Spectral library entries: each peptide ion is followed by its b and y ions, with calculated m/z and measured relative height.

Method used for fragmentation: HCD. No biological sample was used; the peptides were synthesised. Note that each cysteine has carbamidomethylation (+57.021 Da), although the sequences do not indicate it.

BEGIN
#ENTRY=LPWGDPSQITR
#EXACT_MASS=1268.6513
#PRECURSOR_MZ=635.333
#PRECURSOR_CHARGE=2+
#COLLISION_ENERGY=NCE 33
n,Peak m/z,norm. int.,Annotation
1,175.119,40,y1
2,211.144,130,b2
3,276.167,30,y2
4,351.201,20,y6++
5,389.251,20,y3
6,397.223,30,b3
7,454.245,20,b4
8,517.309,10,y4
9,530.265,60,y9++
10,569.272,70,b5
11,578.791,660,y10++
12,604.341,30,y5
13,701.394,1000,y6
14,816.421,90,y7
15,873.442,530,y8
16,1059.522,400,y9
17,1156.575,40,y10
END

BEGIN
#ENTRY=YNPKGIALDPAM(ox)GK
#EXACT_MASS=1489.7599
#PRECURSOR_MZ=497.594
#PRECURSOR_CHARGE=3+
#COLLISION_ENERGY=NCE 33
n,Peak m/z,norm. int.,Annotation
1,147.113,30,y1
2,204.134,60,y2
3,252.134,20,b4++
4,260.133,530,y5++
5,278.114,300,b2
6,317.647,50,y6++
7,351.170,170,y3
8,372.706,10,b7++
9,422.207,180,y4
10,519.260,1000,y5
11,558.808,50,y11++
12,560.283,40,b5
13,607.334,90,y12++
14,634.286,190,y6
15,673.367,60,b6
16,744.404,140,b7
17,747.371,50,y7
18,818.408,50,y8
19,972.515,20,b9
20,988.513,50,y10
END

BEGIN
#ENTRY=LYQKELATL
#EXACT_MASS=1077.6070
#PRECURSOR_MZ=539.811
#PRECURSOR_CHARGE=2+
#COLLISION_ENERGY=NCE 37
n,Peak m/z,norm. int.,Annotation
1,132.102,850,y1
2,233.150,1000,y2
3,277.155,360,b2
4,304.187,30,y3
5,331.679,10,b5++
6,401.737,10,y7++
7,405.213,220,b3
8,417.271,20,y4
9,474.263,50,b8++
10,483.269,30,y8++
11,533.308,90,b4
12,546.313,20,y5
13,662.351,440,b5
14,674.408,240,y6
15,775.435,180,b6
16,802.467,130,y7
17,846.472,150,b7
18,947.520,90,b8
19,965.530,50,y8
END

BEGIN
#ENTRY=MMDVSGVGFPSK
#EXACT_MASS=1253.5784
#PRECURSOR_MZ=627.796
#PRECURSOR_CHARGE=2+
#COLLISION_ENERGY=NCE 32
n,Peak m/z,norm. int.,Annotation
1,147.113,100,y1
2,234.145,90,y2
3,263.088,260,b2
4,331.198,1000,y3
5,378.115,670,b3
6,477.184,30,b4
7,478.266,120,y4
8,535.287,320,y5
9,564.216,10,b5
10,621.237,20,b6
11,634.356,90,y6
12,691.377,280,y7
13,778.409,760,y8
14,877.478,250,y9
15,992.505,670,y10
16,1123.545,180,y11
END

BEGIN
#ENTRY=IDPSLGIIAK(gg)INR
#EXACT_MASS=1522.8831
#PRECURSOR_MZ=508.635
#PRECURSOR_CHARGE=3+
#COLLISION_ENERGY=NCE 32
n,Peak m/z,norm. int.,Annotation
1,175.119,120,y1
2,229.118,480,b2
3,289.162,220,y2
4,322.696,90,y4++
5,358.214,150,y5++
6,402.246,450,y3
7,413.203,30,b4
8,414.756,110,y6++
9,471.298,20,y7++
10,499.809,30,y8++
11,556.351,70,y9++
12,583.309,160,b6
13,599.867,50,y10++
14,644.384,470,y4
15,648.393,440,y11++
16,696.393,140,b7
17,705.907,30,y12++
18,715.421,1000,y5
19,828.505,910,y6
20,941.589,180,y7
21,998.611,710,y8
22,1111.695,200,y9
23,1198.727,170,y10
END

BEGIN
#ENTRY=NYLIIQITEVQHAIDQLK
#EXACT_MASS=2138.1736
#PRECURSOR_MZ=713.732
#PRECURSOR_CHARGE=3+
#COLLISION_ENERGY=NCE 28
n,Peak m/z,norm. int.,Annotation
1,147.113,50,y1
2,260.197,40,y2
3,278.114,450,b2
4,388.255,70,y3
5,391.198,700,b3
6,503.282,60,y4
7,504.282,180,b4
8,590.820,40,y10++
9,616.366,40,y5
10,617.366,40,b5
11,641.344,150,y11++
12,687.404,70,y6
13,697.886,220,y12++
14,761.915,330,y13++
15,762.414,250,b13++
16,818.457,1000,y14++
17,818.956,730,b14++
18,824.462,80,y7
19,874.999,670,y15++
20,931.541,600,y16++
21,952.521,70,y8
22,1051.589,60,y9
23,1180.632,30,y10
24,1281.680,130,y11
25,1394.764,60,y12
END

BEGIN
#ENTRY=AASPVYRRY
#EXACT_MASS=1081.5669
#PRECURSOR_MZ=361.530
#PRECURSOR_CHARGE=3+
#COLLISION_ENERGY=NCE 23
n,Peak m/z,norm. int.,Annotation
1,143.081,100,b2
2,230.114,20,b3
3,378.711,20,y5++
4,426.235,20,b5
5,427.238,250,y6++
6,470.754,1000,y7++
7,506.272,510,y8++
END

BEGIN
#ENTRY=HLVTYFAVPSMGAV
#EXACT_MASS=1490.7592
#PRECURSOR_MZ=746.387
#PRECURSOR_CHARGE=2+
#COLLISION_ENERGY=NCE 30
n,Peak m/z,norm. int.,Annotation
1,118.086,70,y1
2,189.123,110,y2
3,246.145,70,y3
4,251.150,130,b2
5,350.219,110,b3
6,377.185,90,y4
7,416.721,60,b7++
8,451.266,60,b4
9,464.217,30,y5
10,466.255,60,b8++
11,558.298,60,b10++
12,561.270,1000,y6
13,614.330,100,b5
14,660.339,40,y7
15,761.398,170,b6
16,832.435,670,b7
17,931.504,990,b8
18,1115.588,50,b10
END

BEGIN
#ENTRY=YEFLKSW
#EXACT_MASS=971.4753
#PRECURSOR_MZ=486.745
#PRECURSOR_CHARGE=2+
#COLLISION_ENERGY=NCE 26
n,Peak m/z,norm. int.,Annotation
1,205.097,70,y1
2,292.129,120,y2
3,293.113,760,b2
4,340.692,40,y5++
5,420.224,380,y3
6,440.182,120,b3
7,533.308,240,y4
8,680.377,1000,y5
9,809.419,320,y6
END

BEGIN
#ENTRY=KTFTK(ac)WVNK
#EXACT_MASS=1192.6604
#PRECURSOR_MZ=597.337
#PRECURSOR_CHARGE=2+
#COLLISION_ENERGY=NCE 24
n,Peak m/z,norm. int.,Annotation
1,147.113,170,y1
2,230.150,130,b2
3,261.156,380,y2
4,360.224,120,y3
5,377.218,40,b3
6,417.729,20,b6++
7,467.263,10,b7++
8,478.266,20,b4
9,482.766,50,y7++
10,524.285,70,b8++
11,533.290,40,y8++
12,546.303,170,y4
13,648.372,120,b5
14,716.409,120,y5
15,817.457,240,y6
16,834.451,170,b6
17,933.519,390,b7
18,964.525,660,y7
19,1047.562,290,b8
20,1065.573,1000,y8
END

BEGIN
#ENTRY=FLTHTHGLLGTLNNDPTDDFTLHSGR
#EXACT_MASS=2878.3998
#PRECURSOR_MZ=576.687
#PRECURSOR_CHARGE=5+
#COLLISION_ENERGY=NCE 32
n,Peak m/z,norm. int.,Annotation
1,175.119,100,y1
2,228.619,90,y4++
3,232.140,60,y2
4,261.160,120,b2
5,285.161,40,y5++
6,319.172,310,y3
7,335.685,30,y6++
8,362.207,40,b3
9,369.190,20,b6++
10,397.701,150,b7++
11,409.219,150,y7++
12,415.867,340,y11+++
13,431.243,30,b12+++
14,454.243,220,b8++
15,456.231,480,y4
16,466.733,90,y8++
17,507.272,30,b14+++
18,510.785,130,b9++
19,524.246,230,y9++
20,539.296,250,b10++
21,569.315,270,y5
22,574.770,310,y10++
23,589.819,380,b11++
24,600.314,40,b5
25,623.297,1000,y11++
26,646.362,90,b12++
27,670.363,310,y6
28,703.383,160,b13++
29,737.373,120,b6
30,760.404,40,b14++
31,794.394,100,b7
32,817.432,210,y7
33,907.478,150,b8
34,932.458,140,y8
35,1020.562,100,b9
36,1047.485,190,y9
37,1077.584,40,b10
38,1148.533,150,y10
39,1178.632,30,b11
40,1245.586,20,y11
END

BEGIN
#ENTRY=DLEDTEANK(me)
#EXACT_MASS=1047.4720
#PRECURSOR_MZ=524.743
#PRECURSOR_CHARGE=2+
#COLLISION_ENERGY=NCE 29
n,Peak m/z,norm. int.,Annotation
1,161.128,20,y1
2,229.118,370,b2
3,275.171,50,y2
4,346.208,120,y3
5,358.161,50,b3
6,467.230,20,y8++
7,473.188,20,b4
8,475.251,90,y4
9,576.299,240,y5
10,691.326,590,y6
11,820.368,1000,y7
END

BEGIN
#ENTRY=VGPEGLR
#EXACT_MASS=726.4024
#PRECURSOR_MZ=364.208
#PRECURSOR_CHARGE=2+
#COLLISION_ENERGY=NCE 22
n,Peak m/z,norm. int.,Annotation
1,157.097,80,b2
2,286.164,1000,y5++
3,314.674,200,y6++
4,345.224,90,y3
5,474.267,70,y4
6,571.320,190,y5
7,628.341,370,y6
END

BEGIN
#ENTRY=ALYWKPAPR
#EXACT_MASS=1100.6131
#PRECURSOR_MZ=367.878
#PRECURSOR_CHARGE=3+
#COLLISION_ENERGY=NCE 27
n,Peak m/z,norm. int.,Annotation
1,175.119,30,y1
2,185.128,80,b2
3,220.634,30,y4++
4,272.172,60,y2
5,284.682,80,y5++
6,343.209,30,y3
7,377.722,60,y6++
8,440.262,1000,y4
9,459.253,140,y7++
10,515.795,40,y8++
11,568.357,310,y5
12,754.436,70,y6
END